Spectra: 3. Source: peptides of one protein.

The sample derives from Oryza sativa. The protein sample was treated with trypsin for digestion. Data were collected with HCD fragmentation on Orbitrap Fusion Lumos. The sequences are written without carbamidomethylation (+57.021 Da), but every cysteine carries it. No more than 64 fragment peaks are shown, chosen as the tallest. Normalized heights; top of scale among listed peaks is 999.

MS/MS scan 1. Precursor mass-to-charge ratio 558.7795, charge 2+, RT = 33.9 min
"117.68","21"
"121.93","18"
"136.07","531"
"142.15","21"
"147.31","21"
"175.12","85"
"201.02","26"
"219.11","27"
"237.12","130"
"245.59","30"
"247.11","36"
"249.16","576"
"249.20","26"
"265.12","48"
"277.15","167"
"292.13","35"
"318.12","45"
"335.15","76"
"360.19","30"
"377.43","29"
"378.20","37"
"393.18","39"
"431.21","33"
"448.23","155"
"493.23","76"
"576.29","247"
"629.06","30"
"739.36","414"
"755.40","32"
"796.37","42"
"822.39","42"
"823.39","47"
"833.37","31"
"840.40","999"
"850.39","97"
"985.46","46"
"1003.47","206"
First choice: LYTYQICR
ID confidence: very high, 99%
Other contenders: none
What each peak is: 175.12: y1 | 335.15: y2 | 448.23: y3 | 576.29: y4 | 739.36: y5 | 840.40: y6 | 1003.47: y7 | 277.15: b2 | 378.20: b3 | 318.12: y2-NH3 | 822.39: y6-H2O | 985.46: y7-H2O | 493.23: y7-H2O++ | 360.19: b3-H2O | 249.16: a2 | 237.12: int YT-CO | 247.11: int YT-H2O | 265.12: int YT | 292.13: int YQ | 393.18: int TYQ | 136.07: imm. Y

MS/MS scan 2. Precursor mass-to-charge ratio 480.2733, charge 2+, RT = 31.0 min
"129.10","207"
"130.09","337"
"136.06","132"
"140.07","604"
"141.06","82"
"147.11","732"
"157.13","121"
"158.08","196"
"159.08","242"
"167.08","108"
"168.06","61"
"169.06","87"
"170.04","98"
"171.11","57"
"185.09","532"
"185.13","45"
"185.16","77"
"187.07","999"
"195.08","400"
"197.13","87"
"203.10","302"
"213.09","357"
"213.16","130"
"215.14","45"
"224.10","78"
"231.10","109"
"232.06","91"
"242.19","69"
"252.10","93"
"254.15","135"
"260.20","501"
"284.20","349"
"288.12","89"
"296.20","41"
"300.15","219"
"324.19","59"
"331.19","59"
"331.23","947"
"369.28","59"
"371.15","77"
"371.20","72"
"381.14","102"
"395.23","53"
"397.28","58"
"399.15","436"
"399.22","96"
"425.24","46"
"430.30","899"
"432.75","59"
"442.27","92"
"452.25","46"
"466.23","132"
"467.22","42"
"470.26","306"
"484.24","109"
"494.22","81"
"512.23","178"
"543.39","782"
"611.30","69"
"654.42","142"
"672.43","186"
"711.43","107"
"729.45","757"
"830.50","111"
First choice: ETGEIVAIK
ID confidence: very high, 99%
Other contenders: none
What each peak is: 147.11: y1 | 260.20: y2 | 331.23: y3 | 430.30: y4 | 543.39: y5 | 672.43: y6 | 729.45: y7 | 830.50: y8 | 231.10: b2 | 288.12: b3 | 129.10: y1-H2O | 130.09: y1-NH3 | 242.19: y2-H2O | 654.42: y6-H2O | 711.43: y7-H2O | 213.09: b2-H2O | 399.15: b4-H2O | 512.23: b5-H2O | 611.30: b6-H2O | 203.10: a2 | 141.06: int TG-H2O | 157.13: int AI-CO | 159.08: int TG | 169.06: int GE-H2O | 171.11: int VA | 185.13: int AI | 185.16: int IV-CO | 187.07: int GE | 213.16: int IV | 284.20: int IVA | 300.15: int GEI | 397.28: int IVAI | 399.22: int GEIV

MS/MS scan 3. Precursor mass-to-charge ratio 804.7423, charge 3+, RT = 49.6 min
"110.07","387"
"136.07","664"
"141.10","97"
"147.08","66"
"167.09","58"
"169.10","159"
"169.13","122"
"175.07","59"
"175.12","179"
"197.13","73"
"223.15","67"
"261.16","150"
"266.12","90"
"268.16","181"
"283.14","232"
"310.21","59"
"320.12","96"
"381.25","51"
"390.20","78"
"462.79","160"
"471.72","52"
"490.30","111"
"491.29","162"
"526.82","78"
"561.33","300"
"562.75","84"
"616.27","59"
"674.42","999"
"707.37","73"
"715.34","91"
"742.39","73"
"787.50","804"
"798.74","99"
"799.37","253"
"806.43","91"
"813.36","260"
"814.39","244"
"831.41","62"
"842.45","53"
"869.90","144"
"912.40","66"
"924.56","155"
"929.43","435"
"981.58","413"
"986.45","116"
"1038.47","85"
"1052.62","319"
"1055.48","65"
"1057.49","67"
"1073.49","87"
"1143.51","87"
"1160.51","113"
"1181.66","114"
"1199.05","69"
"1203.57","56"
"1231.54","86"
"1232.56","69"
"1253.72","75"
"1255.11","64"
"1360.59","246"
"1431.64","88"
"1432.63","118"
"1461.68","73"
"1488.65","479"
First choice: NTERDVVDGSSAEAGHIIATTIR
ID confidence: very high, 99%
Other contenders: none
What each peak is: 175.12: y1 | 490.30: y4 | 561.33: y5 | 674.42: y6 | 787.50: y7 | 924.56: y8 | 462.79: y8++ | 981.58: y9 | 491.29: y9++ | 1052.62: y10 | 526.82: y10++ | 1181.66: y11 | 742.39: y15++ | 616.27: b5 | 715.34: b6 | 929.43: b8 | 986.45: b9 | 1073.49: b10 | 1160.51: b11 | 1231.54: b12 | 1360.59: b13 | 1431.64: b14 | 1488.65: b15 | 813.36: b16++ | 869.90: b17++ | 912.40: b8-NH3 | 1055.48: b10-H2O | 798.74: p-H2O+++ | 147.08: int SS-CO | 175.07: int SS | 266.12: int AGH | 110.07: imm. H | 1432.63: b14 iso1

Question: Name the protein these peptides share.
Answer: non-specific serine/threonine protein kinase (Os03g0841800, Q0DLX0).

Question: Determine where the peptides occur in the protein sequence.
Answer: NTERDVVDGSSAEAGHIIATTIR (52-74), ETGEIVAIK (107-115), LYTYQICR (189-196).

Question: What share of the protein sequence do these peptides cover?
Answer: Sequence coverage is 9% (40 of 424 residues).